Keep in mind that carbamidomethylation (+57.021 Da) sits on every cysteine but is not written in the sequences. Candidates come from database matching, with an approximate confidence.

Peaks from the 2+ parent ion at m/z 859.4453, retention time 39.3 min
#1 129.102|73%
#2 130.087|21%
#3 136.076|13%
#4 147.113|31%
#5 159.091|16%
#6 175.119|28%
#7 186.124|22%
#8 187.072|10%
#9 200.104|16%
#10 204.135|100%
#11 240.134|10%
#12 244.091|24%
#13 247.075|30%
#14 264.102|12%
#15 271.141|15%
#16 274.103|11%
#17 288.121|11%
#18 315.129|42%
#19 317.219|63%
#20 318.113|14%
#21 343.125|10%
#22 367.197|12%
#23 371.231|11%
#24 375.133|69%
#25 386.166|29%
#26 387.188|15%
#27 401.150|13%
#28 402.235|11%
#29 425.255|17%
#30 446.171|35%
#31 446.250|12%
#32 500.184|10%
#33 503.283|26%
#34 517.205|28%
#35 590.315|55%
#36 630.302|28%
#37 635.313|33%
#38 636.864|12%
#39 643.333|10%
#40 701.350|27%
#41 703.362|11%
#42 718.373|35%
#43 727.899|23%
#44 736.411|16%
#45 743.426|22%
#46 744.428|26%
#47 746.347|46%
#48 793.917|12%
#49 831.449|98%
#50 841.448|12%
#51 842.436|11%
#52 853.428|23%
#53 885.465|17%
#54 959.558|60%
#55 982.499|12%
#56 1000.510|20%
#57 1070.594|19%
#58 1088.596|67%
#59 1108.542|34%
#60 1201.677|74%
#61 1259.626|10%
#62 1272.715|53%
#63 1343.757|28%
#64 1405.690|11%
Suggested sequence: MDQAALEKLQSGELGK
Confidence in the match: near certain
Mods: none | Calculated monoisotopic mass: 1716.8716 Da | Precursor mass error: +2.6 ppm | Measured neutral mass: 1716.876 Da
Annotated peaks: 147.113 y1; 204.135 y2; 317.219 y3; 503.283 y5; 590.315 y6; 718.373 y7; 959.558 y9; 1088.596 y10; 1201.677 y11; 1272.715 y12; 636.864 y12++; 1343.757 y13; 736.411 y14++; 793.917 y15++; 247.075 b2; 375.133 b3; 446.171 b4; 517.205 b5; 1000.510 b9; 129.102 y1-H2O; 130.087 y1-NH3; 186.124 y2-H2O; 1070.594 y10-H2O; 727.899 y14-NH3++; 500.184 b5-NH3; 982.499 b9-H2O; 187.072 internal-GE; 200.104 internal-QA; 244.091 internal-DQ; 271.141 internal-QAA; 274.103 internal-SGE; 315.129 internal-DQA; 371.231 internal-LEK; 386.166 internal-DQAA; 387.188 internal-SGEL

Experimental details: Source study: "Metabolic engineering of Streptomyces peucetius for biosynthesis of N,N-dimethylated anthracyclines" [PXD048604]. In terms of species, the sample is from Streptomyces peucetius subsp. caesius. Peptides were generated by digestion with trypsin. Spectra were acquired by HCD fragmentation; the instrument was Q Exactive HF.